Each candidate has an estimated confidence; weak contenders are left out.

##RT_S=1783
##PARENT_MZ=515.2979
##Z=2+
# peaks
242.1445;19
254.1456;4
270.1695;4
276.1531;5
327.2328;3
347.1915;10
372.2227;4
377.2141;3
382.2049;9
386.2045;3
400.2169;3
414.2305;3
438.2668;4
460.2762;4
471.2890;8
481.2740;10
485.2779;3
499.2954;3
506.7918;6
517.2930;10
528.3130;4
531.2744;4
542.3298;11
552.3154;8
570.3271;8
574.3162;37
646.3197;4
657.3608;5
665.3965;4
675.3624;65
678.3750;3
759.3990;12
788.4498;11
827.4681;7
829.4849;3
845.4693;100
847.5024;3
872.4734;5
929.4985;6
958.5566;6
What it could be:
* ALGLTGGLAKE (near certain, 99%)
PTMs: none
Molecular formula: C45H80N12O15
Calculated monoisotopic mass: 1028.5866 Da
Precursor neutral mass: 1028.581 Da
Order not shown by the fragments: K10-E11
Peak assignments: 845.4693 [y9]; 675.3624 [y7]; 574.3162 [y6]; 542.3298 [a7]; 788.4498 [y8]; 347.1915 [y3]; 517.2930 [y5]; 570.3271 [b7]; 552.3154 [b7-H2O]; 827.4681 [y9-H2O]; 958.5566 [y10]; 506.7918 [p-NH3^2+]; 657.3608 [y7-H2O]; 276.1531 [y2]; 438.2668 [b5-H2O]; 460.2762 [y4]; 665.3965 [b8-H2O]; 499.2954 [y5-H2O]; 414.2305 [y9-H2O^2+]

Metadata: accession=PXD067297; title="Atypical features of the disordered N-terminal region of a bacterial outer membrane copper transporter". The specimen is from Caulobacter vibrioides NA1000. Conditions of this sample: strain: NA1000; medium: PYE. Proteins were cut into peptides with trypsin. The mass spectrometer used for acquisition was timsTOF Pro.